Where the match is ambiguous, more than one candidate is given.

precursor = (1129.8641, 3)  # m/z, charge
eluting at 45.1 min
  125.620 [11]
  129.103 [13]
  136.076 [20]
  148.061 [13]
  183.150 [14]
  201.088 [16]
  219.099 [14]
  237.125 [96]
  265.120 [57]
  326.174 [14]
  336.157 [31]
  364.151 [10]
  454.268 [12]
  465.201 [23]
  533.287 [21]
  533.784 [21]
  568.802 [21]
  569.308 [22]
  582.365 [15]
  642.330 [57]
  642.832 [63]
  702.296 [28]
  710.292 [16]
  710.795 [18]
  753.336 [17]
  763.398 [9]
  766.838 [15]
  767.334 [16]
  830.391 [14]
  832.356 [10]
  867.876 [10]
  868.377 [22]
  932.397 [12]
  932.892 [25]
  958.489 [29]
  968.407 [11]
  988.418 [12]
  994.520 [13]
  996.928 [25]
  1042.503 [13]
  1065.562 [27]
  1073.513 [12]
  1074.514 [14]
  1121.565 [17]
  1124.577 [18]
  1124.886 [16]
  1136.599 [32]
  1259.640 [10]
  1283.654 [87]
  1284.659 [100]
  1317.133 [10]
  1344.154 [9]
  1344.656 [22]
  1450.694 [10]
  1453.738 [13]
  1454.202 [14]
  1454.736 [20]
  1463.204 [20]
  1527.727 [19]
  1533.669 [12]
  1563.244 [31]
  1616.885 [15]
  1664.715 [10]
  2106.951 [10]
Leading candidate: TYAEYEDEFRDLMAEAGLPLDKKPDEAAAE
Reliability: confident, 99%
Close rivals: none
Chemical formula: C148H223N35O54S | Calculated monoisotopic mass: 3386.5500 Da | Precursor mass error: +6.0 ppm | Bonds covered: 15 of 29 | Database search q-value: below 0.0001
Peak annotations:
  1284.659 y12 isotope
  237.125 a2
  1283.654 y12
  642.832 y12²⁺ isotope
  642.330 y12²⁺
  265.120 b2
  336.157 b3
  958.489 y9
  702.296 y7
  932.892 b15²⁺ isotope
  465.201 b4
  136.076 Y immonium
  710.795 b11²⁺ isotope
  710.292 b11²⁺
  201.088 y2-H2O
  767.334 b12²⁺ isotope
  582.365 int PLDKK
  766.838 b12²⁺
  219.099 y2
  830.391 y8
  326.174 int PLD
  1074.514 y10 isotope
  148.061 y1
  454.268 int PLDK
  932.397 b15²⁺
  1073.513 y10
  364.151 int YAE
  832.356 b13²⁺
  867.876 b14²⁺

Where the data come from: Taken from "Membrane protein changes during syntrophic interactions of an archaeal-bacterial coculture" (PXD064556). Organisms in this study: Nitratidesulfovibrio vulgaris str. Hildenborough and Methanococcus maripaludis S2. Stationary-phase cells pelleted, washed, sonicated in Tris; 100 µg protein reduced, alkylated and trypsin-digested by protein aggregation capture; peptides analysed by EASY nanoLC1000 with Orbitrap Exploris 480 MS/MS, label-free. Sample details: material: whole cells; medium: CCMA medium, anaerobic, 37 °C; time: stationary phase. Proteins were subjected to digestion with trypsin. MS/MS on Orbitrap Exploris 480, fragmentation by HCD.